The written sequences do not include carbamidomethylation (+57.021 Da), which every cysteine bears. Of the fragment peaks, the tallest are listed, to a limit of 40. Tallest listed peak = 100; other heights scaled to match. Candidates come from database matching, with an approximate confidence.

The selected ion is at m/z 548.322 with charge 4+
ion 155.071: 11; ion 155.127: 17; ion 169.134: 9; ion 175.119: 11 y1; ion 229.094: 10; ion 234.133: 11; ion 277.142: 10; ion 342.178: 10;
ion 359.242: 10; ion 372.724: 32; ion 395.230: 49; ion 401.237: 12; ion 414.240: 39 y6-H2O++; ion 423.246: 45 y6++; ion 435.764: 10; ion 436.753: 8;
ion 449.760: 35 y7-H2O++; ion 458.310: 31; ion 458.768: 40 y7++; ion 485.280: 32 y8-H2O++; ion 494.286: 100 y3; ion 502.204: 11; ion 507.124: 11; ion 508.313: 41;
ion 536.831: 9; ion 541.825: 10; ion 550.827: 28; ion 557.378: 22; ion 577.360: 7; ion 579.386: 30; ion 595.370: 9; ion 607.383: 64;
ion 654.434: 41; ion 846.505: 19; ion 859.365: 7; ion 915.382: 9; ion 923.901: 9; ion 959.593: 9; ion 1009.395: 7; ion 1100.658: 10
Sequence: LLLGIELHVTGGAATHLRYR (60%); or something else (40%)

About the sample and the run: This one is from Homo sapiens. The sample: material: cultured colon cancer cells; method: Q Exactive LC-MS/MS. Fragmentation was carried out by HCD.